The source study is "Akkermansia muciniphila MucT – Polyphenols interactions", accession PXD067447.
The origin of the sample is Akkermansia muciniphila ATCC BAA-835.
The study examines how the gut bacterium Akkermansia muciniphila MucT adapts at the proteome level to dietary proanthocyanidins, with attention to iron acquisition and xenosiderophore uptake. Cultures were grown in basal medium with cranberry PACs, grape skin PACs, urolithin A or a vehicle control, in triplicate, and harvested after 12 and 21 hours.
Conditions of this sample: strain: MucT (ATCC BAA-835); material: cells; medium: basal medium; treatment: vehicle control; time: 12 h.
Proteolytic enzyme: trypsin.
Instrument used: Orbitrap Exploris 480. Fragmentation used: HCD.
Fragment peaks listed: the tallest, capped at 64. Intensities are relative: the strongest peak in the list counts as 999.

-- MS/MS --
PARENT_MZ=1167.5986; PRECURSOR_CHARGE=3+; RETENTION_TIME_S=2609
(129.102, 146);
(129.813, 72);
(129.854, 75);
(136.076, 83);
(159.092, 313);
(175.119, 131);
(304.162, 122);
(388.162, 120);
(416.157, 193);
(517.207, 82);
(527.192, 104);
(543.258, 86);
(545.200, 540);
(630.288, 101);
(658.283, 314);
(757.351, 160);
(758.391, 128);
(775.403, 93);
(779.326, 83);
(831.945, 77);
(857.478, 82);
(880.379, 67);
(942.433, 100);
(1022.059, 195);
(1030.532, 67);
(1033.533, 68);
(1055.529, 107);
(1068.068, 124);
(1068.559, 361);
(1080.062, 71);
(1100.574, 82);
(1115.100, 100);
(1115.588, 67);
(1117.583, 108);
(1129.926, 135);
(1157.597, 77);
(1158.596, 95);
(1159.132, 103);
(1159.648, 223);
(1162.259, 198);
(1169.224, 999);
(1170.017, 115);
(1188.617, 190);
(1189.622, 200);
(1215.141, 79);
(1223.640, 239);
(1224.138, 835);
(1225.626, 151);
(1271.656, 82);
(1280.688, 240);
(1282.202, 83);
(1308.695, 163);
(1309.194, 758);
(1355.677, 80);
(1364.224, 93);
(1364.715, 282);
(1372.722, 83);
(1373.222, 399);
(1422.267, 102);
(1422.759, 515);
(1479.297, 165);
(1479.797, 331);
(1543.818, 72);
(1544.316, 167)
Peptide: DGGWEIVQGLPVDAFSREKIDATVNELKEER
Match confidence: highly likely
Modifications: none
Chemical formula: C153H242N42O52
Precursor error: +4.5 ppm
Bonds covered: 12 of 30
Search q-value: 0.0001
Protein match: Malate dehydrogenase (mdh, B2UKY5)
Protein's organism: Akkermansia muciniphila
Observed mass: 3499.774 Da
Order not shown by the fragments: D1-W4, P11-D13, A14-D21, T23-E29
Fragment assignments:
ion	m/z
b(5)	545.200
b(6)	658.283
immonium W	159.092
y(24)-NH3(2+) M+1	1364.715
y(21)(2+)	1223.640
y(10) M+1	1189.622
b(4)	416.157
y(10)	1188.617
y(23)(2+)	1308.695
b(7)	757.351
y(1)	175.119
y(18)(2+)	1068.068
y(2)	304.162
a(4)	388.162
y(9)	1117.583
b(10)	1055.529
b(5)-H2O	527.192
y(25)(2+)	1422.267
a(6)	630.288
b(9)	942.433
y(24)-NH3(2+)	1364.224
y(24)(2+)	1372.722
a(5)	517.207
y(9)-NH3	1100.574
y(22)-NH3(2+)	1271.656
y(21)-NH3(2+)	1215.141